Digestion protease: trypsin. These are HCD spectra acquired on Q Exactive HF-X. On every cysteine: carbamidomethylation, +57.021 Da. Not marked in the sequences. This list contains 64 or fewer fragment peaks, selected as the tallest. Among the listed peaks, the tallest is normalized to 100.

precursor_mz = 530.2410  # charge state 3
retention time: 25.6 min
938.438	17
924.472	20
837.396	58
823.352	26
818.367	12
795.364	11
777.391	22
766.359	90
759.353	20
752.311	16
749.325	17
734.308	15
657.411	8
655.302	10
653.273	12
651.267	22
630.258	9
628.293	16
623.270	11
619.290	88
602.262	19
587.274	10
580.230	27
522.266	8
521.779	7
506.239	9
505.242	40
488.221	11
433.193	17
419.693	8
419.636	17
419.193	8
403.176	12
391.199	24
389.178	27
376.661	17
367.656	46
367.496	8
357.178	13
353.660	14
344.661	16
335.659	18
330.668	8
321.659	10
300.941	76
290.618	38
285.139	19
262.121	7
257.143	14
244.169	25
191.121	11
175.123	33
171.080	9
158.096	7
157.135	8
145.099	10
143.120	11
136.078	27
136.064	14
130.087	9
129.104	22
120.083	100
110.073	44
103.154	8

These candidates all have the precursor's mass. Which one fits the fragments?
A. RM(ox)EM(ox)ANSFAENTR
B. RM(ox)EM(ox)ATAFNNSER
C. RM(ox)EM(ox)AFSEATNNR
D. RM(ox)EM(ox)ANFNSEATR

Answer: B
The matched b and y ions number 6 for A, 13 for B, 6 for C and 6 for D.

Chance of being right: 99%
Peak identities:
ion	m/z
Imm-F	120.083
y(6)	766.359
y(5)	619.290
y(7)	837.396
b(6)-H2O++	367.656
y(4)	505.242
b(4)++	290.618
y(1)	175.123
b(4)	580.230
b(7)	823.352
y(3)	391.199
b(5)	651.267
b(7)-CH4SO	759.353
y(5)-NH3	602.262
b(3)	433.193
b(6)++	376.661
y(6)-NH3	749.325
y(8)	938.438
b(6)	752.311
b(6)-H2O	734.308
b(7)-H2O++	403.176
a(7)	795.364
a(5)	623.270
y(4)-NH3	488.221
y(1)-NH3	158.096
internal-FN	262.121